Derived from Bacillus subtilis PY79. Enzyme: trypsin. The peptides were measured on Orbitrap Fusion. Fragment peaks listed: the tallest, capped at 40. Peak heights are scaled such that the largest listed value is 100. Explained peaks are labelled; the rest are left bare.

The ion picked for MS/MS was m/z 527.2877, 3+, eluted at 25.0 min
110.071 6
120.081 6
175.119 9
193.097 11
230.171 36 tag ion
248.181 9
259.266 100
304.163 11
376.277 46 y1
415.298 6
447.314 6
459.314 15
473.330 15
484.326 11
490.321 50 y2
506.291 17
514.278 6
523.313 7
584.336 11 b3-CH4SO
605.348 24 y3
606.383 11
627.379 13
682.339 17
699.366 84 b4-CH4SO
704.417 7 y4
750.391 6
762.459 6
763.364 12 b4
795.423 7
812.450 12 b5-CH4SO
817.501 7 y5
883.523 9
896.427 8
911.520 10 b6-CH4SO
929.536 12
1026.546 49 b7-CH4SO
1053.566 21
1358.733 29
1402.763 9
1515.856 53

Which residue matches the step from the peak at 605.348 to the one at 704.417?
Between the peaks lies a gap of 99.069, matching valine (V), for which the residue mass is 99.068.

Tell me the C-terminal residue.
Lysine [K].

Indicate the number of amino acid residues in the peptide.
It contains 9 residues.

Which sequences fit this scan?
(+229.16)-M(+15.99)RDDIVN(+0.98)NK(+229.16) - 98%

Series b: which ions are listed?
b4.

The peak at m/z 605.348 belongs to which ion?
The annotation at m/z 605.348 is y3, which stands for the last 3 residues (NNK), charge 1+.

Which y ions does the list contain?
y1, y2, y3, y4 and y5.

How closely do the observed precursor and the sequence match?
Referenced to the computed m/z of 527.2887, the error is -1.8 ppm.